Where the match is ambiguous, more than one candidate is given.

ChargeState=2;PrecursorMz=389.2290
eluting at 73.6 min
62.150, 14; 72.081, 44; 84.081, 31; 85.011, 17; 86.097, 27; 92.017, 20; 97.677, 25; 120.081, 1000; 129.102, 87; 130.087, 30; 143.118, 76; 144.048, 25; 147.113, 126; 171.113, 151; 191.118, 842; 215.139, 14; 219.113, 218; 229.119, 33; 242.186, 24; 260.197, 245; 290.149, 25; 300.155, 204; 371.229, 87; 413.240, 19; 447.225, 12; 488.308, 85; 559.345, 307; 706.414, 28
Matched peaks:
m/z 147.113: y(1)
m/z 260.197: y(2)
m/z 488.308: y(4)
m/z 559.345: y(5)
m/z 706.414: y(6)
m/z 219.113: b(2)
m/z 290.149: b(3)
m/z 129.102: y(1)-18
m/z 130.087: y(1)-17
m/z 242.186: y(2)-18
m/z 371.229: y(3)-18
m/z 191.118: a(2)
m/z 143.118: internal-AV-28
m/z 171.113: internal-AV
m/z 229.119: internal-VE
m/z 300.155: internal-AVE
m/z 413.240: internal-AVEL
m/z 447.225: internal-FAVE
m/z 72.081: imm V
m/z 84.081: imm K-17
m/z 86.097: imm L/I
m/z 120.081: imm F
Putative peptide: AFAVELK
Confidence: 0.99
Molecular formula: C37H60N8O10
Calculated monoisotopic mass: 776.4432 Da
Precursor error: +0.3 ppm
Intensity explained: 97%
Bonds covered: 5 of 6
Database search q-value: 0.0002
Precursor neutral mass: 776.443 Da

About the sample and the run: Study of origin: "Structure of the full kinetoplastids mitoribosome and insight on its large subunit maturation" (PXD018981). Species in the dataset: Leishmania tarentolae and Trypanosoma cruzi cruzi. Proteins were cut into peptides with trypsin. How were the spectra acquired? On Q Exactive, using HCD.